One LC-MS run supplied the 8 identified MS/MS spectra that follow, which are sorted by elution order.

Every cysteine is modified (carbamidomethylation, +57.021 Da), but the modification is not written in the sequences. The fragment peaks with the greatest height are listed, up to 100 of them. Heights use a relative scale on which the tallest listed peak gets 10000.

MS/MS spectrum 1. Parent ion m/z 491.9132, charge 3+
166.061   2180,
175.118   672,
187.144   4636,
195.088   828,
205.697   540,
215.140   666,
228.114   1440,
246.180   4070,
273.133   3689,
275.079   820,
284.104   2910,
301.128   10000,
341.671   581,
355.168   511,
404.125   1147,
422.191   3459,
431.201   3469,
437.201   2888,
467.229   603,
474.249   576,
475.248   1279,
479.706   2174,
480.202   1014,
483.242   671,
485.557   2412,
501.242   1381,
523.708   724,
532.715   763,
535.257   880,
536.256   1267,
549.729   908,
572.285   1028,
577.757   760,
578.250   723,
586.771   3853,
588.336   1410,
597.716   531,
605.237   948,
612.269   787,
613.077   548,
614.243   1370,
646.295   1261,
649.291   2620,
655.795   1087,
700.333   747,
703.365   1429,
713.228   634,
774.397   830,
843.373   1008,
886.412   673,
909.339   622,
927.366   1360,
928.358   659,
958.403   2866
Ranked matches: {"ERSQAQADLAQEK": "90%"}
Calculated mass: 1472.7219 Da; Explained intensity: 13%
Matched peaks: 703.365 -> y6 | 588.336 -> y5 | 501.242 -> b4 | 475.248 -> y4 | 655.795 -> b12-NH3++ | 572.285 -> b5 | 774.397 -> y7 | 700.333 -> b6 | 886.412 -> b8 | 341.671 -> b6-H2O++ | 355.168 -> b3-H2O

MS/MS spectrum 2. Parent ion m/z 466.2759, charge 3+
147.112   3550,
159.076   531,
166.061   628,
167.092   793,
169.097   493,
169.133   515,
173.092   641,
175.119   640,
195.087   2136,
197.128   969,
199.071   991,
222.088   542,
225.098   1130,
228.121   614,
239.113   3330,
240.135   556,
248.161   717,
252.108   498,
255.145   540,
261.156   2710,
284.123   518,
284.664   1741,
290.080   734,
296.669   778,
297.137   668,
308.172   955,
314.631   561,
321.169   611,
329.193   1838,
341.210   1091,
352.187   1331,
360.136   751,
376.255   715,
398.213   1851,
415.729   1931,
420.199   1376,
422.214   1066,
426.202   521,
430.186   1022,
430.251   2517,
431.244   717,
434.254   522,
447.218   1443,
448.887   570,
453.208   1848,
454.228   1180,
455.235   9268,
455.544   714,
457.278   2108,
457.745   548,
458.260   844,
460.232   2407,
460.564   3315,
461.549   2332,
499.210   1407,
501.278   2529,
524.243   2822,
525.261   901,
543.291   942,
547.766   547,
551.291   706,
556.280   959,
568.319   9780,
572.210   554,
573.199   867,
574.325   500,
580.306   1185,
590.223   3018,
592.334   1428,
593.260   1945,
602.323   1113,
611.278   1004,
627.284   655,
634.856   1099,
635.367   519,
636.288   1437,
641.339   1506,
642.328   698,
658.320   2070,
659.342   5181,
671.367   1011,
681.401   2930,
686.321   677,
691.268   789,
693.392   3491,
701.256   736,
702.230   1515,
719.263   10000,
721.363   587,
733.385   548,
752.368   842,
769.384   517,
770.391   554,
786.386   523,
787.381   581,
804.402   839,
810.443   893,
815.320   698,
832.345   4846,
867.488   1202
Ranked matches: {"KSSVKPVVDPAAAK": "90%"}
Calculated mass: 1395.8086 Da; Explained intensity: 6%
Matched peaks: 147.112 -> y1 | 457.278 -> y5 | 867.488 -> y9 | 634.856 -> y13++ | 671.367 -> y7 | 434.254 -> y9++
Likely interfering peptide: KGDECELLGHNK/3 at m/z 467.22, with 261.156 -> y2 | 398.213 -> y3 | 455.235 -> y4 | 568.319 -> y5 | 590.223 -> b5 | 681.401 -> y6 | 719.263 -> b6 | 810.443 -> y7 | 832.345 -> b7

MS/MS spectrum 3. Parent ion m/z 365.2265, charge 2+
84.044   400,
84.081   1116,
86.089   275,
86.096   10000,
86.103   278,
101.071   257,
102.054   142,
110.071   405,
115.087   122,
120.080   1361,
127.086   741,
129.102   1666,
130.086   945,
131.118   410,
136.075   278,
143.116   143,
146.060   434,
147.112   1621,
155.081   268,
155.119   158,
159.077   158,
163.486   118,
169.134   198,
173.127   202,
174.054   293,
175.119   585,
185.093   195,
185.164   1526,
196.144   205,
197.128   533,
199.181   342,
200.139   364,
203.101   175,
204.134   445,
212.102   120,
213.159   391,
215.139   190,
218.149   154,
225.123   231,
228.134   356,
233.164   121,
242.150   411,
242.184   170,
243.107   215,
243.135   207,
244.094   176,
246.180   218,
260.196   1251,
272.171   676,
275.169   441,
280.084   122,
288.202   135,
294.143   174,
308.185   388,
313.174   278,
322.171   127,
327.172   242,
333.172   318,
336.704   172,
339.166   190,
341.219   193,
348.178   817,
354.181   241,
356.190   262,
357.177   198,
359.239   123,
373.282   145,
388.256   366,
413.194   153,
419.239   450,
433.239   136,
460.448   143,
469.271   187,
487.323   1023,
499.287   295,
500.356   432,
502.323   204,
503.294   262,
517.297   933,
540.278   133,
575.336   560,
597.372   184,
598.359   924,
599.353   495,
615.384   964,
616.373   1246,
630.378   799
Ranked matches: {"VLELAGK": "95%"}
Calculated mass: 728.4432 Da; Explained intensity: 47%
Matched peaks: 86.096 -> imm. L/I | 129.102 -> y1-H2O | 147.112 -> y1 | 185.164 -> a2 | 84.081 -> imm. K-NH3 | 130.086 -> y1-NH3 | 517.297 -> y5 | 630.378 -> y6 | 204.134 -> y2 | 275.169 -> y3 | 242.150 -> internal LAG | 84.044 -> imm. E-H2O | 213.159 -> b2 | 388.256 -> y4 | 499.287 -> y5-H2O | 102.054 -> imm. E

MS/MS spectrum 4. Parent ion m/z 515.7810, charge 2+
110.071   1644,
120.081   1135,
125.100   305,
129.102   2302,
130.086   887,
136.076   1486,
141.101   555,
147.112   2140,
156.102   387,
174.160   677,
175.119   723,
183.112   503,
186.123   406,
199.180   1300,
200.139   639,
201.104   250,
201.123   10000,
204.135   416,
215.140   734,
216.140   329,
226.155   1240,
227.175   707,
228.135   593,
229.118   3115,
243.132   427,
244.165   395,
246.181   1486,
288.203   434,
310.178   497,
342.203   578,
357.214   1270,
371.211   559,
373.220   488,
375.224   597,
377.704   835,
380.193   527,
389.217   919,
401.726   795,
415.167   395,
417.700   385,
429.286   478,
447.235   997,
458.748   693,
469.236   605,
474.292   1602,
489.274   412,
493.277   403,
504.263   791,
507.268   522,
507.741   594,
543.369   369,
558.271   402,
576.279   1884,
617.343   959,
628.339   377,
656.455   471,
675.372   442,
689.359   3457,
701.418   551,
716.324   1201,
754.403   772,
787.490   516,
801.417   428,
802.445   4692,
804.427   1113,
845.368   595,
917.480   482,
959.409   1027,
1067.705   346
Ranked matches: {"DILIEHYK": "99%"}
Calculated mass: 1029.5495 Da; Explained intensity: 56%
Matched peaks: 201.123 -> a2 | 802.445 -> y6 | 689.359 -> y5 | 229.118 -> b2 | 129.102 -> y1-H2O | 147.112 -> y1 | 576.279 -> y4 | 110.071 -> imm. H | 136.076 -> imm. Y | 199.180 -> internal IL-CO | 447.235 -> y3 | 130.086 -> y1-NH3 | 401.726 -> y6++ | 215.140 -> internal IE-CO | 227.175 -> internal IL | 342.203 -> b3 | 380.193 -> internal IEH | 507.268 -> p-NH3++ | 310.178 -> y2 | 243.132 -> internal IE | 493.277 -> internal LIEH | 558.271 -> y4-H2O
Likely interfering peptide: KPYPDDENLVEVK/3 at m/z 515.93, with 226.155 -> b2 | 246.181 -> y2 | 375.224 -> y3 | 389.217 -> b3 | 474.292 -> y4 | 701.418 -> y6 | 716.324 -> b6 | 845.368 -> b7 | 959.409 -> b8

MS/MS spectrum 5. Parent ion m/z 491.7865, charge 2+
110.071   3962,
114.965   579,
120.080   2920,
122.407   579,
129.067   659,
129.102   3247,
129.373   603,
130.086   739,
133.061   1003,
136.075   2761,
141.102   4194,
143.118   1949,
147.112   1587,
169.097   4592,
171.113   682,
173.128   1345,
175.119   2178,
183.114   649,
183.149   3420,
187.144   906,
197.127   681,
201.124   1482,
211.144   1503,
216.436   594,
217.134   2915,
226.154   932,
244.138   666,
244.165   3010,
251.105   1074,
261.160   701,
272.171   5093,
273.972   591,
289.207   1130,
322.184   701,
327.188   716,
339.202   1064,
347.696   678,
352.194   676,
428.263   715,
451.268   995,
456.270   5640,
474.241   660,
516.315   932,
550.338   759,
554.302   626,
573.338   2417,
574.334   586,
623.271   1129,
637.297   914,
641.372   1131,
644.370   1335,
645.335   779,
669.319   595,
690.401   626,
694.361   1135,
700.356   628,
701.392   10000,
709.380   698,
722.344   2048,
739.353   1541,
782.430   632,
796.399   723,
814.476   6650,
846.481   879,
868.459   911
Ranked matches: {"APLGAGVIER": "99%"}
Calculated mass: 981.5607 Da; Explained intensity: 36%
Matched peaks: 701.392 -> y7 | 814.476 -> y8 | 456.270 -> y9++ | 169.097 -> b2 | 141.102 -> a2 | 573.338 -> y5 | 175.119 -> y1 | 644.370 -> y6 | 339.202 -> b4 | 516.315 -> y4

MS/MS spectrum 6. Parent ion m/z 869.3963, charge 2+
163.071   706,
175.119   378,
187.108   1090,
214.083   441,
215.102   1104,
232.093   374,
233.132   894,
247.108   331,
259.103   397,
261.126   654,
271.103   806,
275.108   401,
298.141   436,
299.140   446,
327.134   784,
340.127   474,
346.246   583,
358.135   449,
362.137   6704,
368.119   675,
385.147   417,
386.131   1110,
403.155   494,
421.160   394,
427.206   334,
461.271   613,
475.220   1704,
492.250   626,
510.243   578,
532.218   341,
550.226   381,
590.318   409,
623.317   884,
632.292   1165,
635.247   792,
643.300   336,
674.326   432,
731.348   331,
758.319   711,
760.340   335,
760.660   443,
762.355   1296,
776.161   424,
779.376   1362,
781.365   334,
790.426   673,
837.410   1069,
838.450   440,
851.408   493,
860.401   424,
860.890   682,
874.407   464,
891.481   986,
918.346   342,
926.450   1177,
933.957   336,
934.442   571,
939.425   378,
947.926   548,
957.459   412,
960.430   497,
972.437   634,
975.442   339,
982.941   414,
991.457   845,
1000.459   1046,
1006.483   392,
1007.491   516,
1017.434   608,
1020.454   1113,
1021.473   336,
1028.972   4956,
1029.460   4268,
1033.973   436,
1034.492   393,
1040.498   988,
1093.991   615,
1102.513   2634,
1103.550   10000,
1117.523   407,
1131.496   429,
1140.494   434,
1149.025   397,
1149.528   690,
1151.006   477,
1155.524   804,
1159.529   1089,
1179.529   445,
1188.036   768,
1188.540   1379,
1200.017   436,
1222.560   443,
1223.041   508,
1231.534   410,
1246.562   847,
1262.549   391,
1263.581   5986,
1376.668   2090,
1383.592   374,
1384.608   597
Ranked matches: {"DVM[+15.9949]ICPDTSLEDAKK": "90%"}
Calculated mass: 1736.7961 Da; Explained intensity: 40%
Matched peaks: 1103.550 -> y10 | 362.137 -> b3 | 1263.581 -> y11 | 1376.668 -> y12 | 475.220 -> b4 | 762.355 -> y13++ | 632.292 -> y11++ | 215.102 -> b2 | 187.108 -> a2 | 891.481 -> y8 | 1246.562 -> y11-NH3 | 635.247 -> b5 | 860.890 -> p-NH3++ | 790.426 -> y7 | 461.271 -> y4 | 346.246 -> y3 | 298.141 -> b3-CH4SO | 860.401 -> p-H2O++ | 590.318 -> y5

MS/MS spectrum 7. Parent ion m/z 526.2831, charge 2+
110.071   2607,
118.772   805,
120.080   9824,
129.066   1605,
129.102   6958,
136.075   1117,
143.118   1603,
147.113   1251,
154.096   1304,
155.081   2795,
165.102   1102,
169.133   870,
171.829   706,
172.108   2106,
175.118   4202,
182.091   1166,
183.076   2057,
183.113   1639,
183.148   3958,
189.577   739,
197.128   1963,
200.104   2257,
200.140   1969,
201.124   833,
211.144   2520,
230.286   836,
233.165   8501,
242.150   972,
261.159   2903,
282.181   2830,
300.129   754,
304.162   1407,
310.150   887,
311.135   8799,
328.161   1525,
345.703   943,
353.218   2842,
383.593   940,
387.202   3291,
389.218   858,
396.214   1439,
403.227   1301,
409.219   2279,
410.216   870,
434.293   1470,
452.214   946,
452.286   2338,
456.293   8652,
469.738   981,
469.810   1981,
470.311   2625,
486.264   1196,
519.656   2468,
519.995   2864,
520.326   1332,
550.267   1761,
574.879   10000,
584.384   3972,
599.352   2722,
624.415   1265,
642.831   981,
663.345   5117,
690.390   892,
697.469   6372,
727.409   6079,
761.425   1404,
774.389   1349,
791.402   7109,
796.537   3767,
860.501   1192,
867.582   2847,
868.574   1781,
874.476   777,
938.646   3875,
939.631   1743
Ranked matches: {"LFQLM[+15.9949]VER": "99%"}
Calculated mass: 1050.5532 Da; Explained intensity: 31%
Matched peaks: 120.080 -> imm. F | 233.165 -> a2 | 791.402 -> y6 | 727.409 -> y6-CH4SO | 663.345 -> y5 | 175.118 -> y1 | 387.202 -> y6-H2O++ | 261.159 -> b2 | 599.352 -> y5-CH4SO | 550.267 -> y4 | 396.214 -> y6++ | 304.162 -> y2 | 774.389 -> y6-NH3 | 403.227 -> y3 | 486.264 -> y4-CH4SO | 469.738 -> y7++ | 389.218 -> b3 | 874.476 -> y7-CH4SO
Likely interfering peptide: QAQVPLAAVIKPLAR/3 at m/z 525.66, with 200.104 -> b2 | 328.161 -> b3 | 456.293 -> y4 | 584.384 -> y5 | 697.469 -> y6 | 796.537 -> y7

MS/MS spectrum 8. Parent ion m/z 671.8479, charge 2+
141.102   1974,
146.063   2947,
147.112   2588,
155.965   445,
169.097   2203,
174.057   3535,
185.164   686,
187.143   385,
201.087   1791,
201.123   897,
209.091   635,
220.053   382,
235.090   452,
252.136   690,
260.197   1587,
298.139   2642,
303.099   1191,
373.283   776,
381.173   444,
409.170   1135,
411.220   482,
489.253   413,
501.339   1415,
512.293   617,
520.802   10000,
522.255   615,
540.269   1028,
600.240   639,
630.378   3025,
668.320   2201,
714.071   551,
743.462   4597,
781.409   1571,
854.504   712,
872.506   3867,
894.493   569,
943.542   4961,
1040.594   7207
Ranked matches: {"[+42.0106]-MEPAELEQILK": "99%"}
Calculated mass: 1341.6850 Da; Explained intensity: 84%
Matched peaks: 520.802 -> y9++ | 1040.594 -> y9 | 943.542 -> y8 | 743.462 -> y6 | 872.506 -> y7 | 174.057 -> b1 | 630.378 -> y5 | 146.063 -> a1 | 298.139 -> internal EPA | 147.112 -> y1 | 169.097 -> internal PA | 668.320 -> internal PAELEQ | 141.102 -> internal PA-CO | 201.087 -> internal AE | 260.197 -> y2 | 501.339 -> y4 | 303.099 -> b2 | 373.283 -> y3 | 854.504 -> y7-H2O | 512.293 -> y9-NH3++ | 411.220 -> internal PAEL

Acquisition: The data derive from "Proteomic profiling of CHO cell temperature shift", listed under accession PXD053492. The analysed material came from Cricetulus griseus. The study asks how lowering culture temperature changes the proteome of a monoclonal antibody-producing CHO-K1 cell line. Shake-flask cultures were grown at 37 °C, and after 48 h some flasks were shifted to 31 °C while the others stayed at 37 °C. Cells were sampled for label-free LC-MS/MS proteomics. Conditions of this sample: strain: CHO-K1 (monoclonal antibody producing); material: cells; medium: SFM-II; treatment: temperature shift to 31 °C. Proteolytic enzyme: trypsin. Instrument used: Orbitrap Eclipse. Fragmentation used: HCD.